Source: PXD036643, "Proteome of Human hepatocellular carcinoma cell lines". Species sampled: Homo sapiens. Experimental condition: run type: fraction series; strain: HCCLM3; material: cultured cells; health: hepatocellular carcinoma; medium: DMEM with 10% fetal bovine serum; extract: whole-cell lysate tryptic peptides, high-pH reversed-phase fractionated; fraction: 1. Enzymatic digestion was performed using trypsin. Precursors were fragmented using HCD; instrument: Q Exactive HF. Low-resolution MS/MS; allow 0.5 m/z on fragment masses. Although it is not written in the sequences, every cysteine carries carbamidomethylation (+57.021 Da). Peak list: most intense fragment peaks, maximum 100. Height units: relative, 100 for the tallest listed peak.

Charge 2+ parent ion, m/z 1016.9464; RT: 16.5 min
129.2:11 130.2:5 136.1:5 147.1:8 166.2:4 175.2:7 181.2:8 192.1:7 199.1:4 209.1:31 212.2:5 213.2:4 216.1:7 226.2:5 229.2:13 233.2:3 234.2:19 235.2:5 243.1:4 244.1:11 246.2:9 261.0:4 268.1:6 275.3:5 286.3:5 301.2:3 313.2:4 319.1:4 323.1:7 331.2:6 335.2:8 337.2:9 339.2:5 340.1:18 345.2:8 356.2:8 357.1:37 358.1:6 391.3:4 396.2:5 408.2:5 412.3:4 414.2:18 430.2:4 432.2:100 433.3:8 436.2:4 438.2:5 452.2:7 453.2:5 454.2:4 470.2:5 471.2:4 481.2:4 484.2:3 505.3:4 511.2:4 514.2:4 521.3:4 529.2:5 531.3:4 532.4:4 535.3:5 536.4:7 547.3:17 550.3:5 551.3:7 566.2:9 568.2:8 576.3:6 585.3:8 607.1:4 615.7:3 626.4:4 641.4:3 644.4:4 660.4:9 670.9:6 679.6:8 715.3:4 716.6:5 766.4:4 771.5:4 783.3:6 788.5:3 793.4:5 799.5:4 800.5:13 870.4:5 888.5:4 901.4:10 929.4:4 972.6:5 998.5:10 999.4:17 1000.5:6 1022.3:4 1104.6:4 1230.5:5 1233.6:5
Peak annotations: 147.1 = y1, 246.2 = y2, 576.3 = y5, 1104.6 = y10, 1233.6 = y11, 209.1 = b2, 337.2 = b3, 452.2 = b4, 566.2 = b5, 800.5 = b7, 929.4 = b8, 1230.5 = b11, 129.2 = y1-18, 229.2 = y2-17, 319.1 = b3-18, 783.3 = b7-17, 181.2 = a2, 901.4 = a8 or y8-17
Peptide: AHQDNPHEGEDQVSDQVK (prob. 0.99)
Modifications: none
Theoretical neutral mass: 2031.8882 Da
Precursor error: -4.9 ppm
Intensity explained: 21%
Backbone bonds with an ion: 10 of 17
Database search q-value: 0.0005
Precursor neutral mass: 2031.878 Da